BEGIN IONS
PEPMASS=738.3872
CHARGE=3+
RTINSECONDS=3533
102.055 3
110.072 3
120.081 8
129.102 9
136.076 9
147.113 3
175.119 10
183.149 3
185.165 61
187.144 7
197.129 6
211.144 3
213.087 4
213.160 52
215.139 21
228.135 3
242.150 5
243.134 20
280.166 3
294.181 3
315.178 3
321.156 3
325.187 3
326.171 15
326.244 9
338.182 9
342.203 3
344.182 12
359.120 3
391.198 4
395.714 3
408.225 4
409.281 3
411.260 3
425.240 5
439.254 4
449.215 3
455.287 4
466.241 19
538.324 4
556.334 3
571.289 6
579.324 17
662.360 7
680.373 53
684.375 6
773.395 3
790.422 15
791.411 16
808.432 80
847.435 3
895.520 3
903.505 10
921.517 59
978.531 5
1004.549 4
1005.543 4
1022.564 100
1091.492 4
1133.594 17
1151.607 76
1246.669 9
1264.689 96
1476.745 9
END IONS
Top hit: IEKPLSVQINDEYLYNFK
Reliability: 90%
Not ruled out: none in contention
Chemical formula: C103H157N23O31
Theoretical neutral mass: 2212.1416 Da
Error: -0.8 ppm
Cleavages seen: 8 of 17
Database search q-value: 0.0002
Precursor neutral mass: 2212.140 Da
Order not shown by the fragments: I1-E2, K3-Q8, I9-E12
Peak annotations: a_2 (215.14); b_2 (243.13); y_1-H2O (129.10); immonium Y (136.08); immonium F (120.08); y_5 (684.38); y_4 (571.29); y_3 (408.23); y_3-NH3 (391.20); y_1 (147.11); immonium E (102.06); b_8 (895.52); y_2 (294.18); y_6 (847.44)

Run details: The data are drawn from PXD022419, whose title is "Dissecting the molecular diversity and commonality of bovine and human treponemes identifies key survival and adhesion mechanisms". Sample details: organism: Treponema phagedenis; material: cell pellet. Digestion enzyme: trypsin. The peptides were measured on Q Exactive.